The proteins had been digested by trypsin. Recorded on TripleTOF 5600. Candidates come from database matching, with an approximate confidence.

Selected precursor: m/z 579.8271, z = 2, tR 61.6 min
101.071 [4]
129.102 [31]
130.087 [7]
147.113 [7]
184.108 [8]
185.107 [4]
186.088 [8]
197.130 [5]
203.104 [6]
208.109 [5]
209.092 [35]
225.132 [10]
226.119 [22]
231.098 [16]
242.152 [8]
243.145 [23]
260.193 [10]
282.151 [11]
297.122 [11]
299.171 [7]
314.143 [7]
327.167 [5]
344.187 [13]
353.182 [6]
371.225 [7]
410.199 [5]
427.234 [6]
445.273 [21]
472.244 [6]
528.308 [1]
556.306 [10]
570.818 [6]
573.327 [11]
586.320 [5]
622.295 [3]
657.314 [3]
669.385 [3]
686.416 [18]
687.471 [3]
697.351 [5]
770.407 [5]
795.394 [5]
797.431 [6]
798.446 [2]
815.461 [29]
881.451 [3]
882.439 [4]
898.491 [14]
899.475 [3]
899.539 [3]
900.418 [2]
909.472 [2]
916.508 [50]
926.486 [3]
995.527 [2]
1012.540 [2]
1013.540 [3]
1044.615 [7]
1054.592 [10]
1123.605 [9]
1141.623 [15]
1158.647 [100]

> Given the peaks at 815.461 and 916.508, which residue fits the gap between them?
Measured gap 101.047 versus residue mass 101.048: a match to threonine (T).

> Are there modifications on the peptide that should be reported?
No reportable modification.

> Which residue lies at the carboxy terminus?
K (lysine).

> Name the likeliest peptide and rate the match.
NKTELQGQLK
Confidence: 99%
Alternatives: -

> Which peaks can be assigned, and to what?
Imm-Q: 101.071
y1-H2O: 129.102
y1-NH3: 130.087
y1: 147.113
int. QG: 186.088
int. TE-CO: 203.104
b2-H2O: 225.132
b2-NH3: 226.119
int. TE: 231.098
int. LQ: 242.152
b2: 243.145
y2: 260.193
int. LQG: 299.171
int. QGQ: 314.143
b3-NH3: 327.167
b3: 344.187
y3-NH3: 371.225
y4: 445.273
y5-NH3: 556.306
precursor-H2O(2+): 570.818
y5: 573.327
b5: 586.320
y6-NH3: 669.385
y6: 686.416
b6-NH3: 697.351
y7-NH3: 798.446
y7: 815.461
b8-H2O: 881.451
b8-NH3: 882.439
y8-H2O: 898.491
b8: 899.475
y8: 916.508
b9-NH3: 995.527
b9: 1012.540
y9: 1044.615
precursor: 1158.647

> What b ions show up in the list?
b2, b3, b5, b8 and b9.

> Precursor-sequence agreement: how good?
The calculated m/z equals 579.8275; accordingly, the error equals -0.7 ppm.

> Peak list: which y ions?
y1, y2, y4, y5, y6, y7, y8 and y9.

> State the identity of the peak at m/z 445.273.
The peak at m/z 445.273 comes from y4, that is, the last 4 residues (GQLK), charge 1+.